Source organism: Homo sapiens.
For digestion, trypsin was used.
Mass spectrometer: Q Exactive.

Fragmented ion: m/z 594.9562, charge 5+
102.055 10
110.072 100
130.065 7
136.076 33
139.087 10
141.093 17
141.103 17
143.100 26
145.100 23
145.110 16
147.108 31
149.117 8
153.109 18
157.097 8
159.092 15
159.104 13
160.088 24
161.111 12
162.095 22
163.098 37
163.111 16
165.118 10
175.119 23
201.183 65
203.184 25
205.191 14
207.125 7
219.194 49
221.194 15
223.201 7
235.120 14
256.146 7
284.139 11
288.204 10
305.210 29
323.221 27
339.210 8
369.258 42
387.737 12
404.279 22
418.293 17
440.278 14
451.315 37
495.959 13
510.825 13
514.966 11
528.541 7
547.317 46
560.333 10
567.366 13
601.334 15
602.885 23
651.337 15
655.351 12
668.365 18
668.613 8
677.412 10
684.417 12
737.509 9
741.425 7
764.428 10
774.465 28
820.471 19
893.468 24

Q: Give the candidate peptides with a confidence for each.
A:
1. (itraq8)-K(itraq8)PWLAYPHYK(itraq8)PPEK(itraq8) - 99%

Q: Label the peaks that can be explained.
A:
102.055  imm(E)
110.072  imm(H)
136.076  imm(Y)
159.092  imm(W)
305.210  intact tag
339.210  y3++
369.258  b1++
387.737  y4++
451.315  y1
510.825  b3++
567.366  b4++
602.885  b5++
677.412  y3
684.417  b6++
737.509  b1
774.465  y4

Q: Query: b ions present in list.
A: b1, b3, b4, b5 and b6.

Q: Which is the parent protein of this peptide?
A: Prenylcysteine oxidase 1 (PCYOX1, Q9UHG3), residues 431 to 444.

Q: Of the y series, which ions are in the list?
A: y1, y3 and y4.